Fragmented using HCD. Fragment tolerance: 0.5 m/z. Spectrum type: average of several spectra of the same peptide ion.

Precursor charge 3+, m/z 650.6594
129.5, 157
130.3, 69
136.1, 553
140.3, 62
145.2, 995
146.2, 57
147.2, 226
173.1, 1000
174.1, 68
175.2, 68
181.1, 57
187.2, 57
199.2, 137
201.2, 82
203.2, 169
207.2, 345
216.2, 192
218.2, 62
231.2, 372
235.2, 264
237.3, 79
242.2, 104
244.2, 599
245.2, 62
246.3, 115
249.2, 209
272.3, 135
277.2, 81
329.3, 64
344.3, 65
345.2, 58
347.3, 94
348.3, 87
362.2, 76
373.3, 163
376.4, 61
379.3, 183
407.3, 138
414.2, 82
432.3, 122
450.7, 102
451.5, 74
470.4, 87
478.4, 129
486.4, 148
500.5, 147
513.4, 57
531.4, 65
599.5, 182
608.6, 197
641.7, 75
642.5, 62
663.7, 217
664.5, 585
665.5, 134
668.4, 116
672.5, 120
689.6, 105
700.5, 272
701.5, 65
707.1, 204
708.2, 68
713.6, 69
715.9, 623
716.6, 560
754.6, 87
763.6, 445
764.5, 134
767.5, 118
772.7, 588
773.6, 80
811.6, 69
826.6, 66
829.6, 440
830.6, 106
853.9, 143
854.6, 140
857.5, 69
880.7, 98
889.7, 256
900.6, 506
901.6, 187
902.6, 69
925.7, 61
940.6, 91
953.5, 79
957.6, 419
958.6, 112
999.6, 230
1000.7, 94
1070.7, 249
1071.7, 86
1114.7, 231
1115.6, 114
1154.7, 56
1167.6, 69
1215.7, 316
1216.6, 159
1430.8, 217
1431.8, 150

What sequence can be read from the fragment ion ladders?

For the precursor at m/z 650.6594 in charge state 3+, the neutral mass is 1948.956 Da.

y series | from C-terminus | start H2O + H+ (19.018):
y1 147.2: +128.2 = K/Q
y2 246.3: +99.1 = V
y3 347.3: +101.0 = T
y4 478.4: +131.1 = M
y? 664.5: +186.1 = possibly W, or A + D, or E + G, or S + V (order not shown)
y? 763.6: +99.1 = V
y? 900.6: +137.0 = H
y? 999.6: +99.0 = V
y? 1114.7: +115.1 = D
y? 1215.7: +101.0 = T
y? 1430.8: +215.1 = possibly K/Q + S, or N + T (order not shown)
Between the last y ion and the whole peptide (MH+): 519.2 = unidentified residues

Reading the b ions from the N-terminus, with a proton (1.007) as the start:
b2 173.1: +172.1 = possibly A + T, or D + G (order not shown)
b3 244.2: +71.1 = A
b4 407.3: +163.1 = Y

Given the precursor mass, the b ion at 407.3 and the y ion at 1430.8 break bonds that are 112.9 apart: L/I

So far the sequence reads [172.1]AYL[215.1]TDVHV[186.1]MTV(K/Q), with masses in place of the unread parts. L = Leu or Ile.

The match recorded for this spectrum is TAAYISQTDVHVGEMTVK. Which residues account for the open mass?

Gap 172.1 -> TA (172.085)
Gap 215.1 -> SQ (215.091)
Gap 186.1 -> GE (186.064)
Calculated mass 1948.956 Da; observed 1948.956 Da.

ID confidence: very strong, 99%
What each peak is:
136.1	imm. Y
145.2	a2
147.2	y1
173.1	b2
216.2	a3
244.2	b3
246.3	y2
329.3	y3-H2O
347.3	y3
379.3	a4
407.3	b4
478.4	y4
500.5	y9^2
599.5	y11-H2O^2
608.6	y11^2
664.5	y6
665.5	y6+i
672.5	y12^2 or b13^2
707.1	y13-H2O^2
715.9	y13^2
763.6	y7
764.5	y7+i
772.7	y14^2
853.9	y15^2
880.7	y16-H2O^2
889.7	y16^2
900.6	y8
901.6	y8+i
999.6	y9
1000.7	y9+i
1114.7	y10
1115.6	y10+i
1215.7	y11
1216.6	y11+i
1430.8	y13
1431.8	y13+i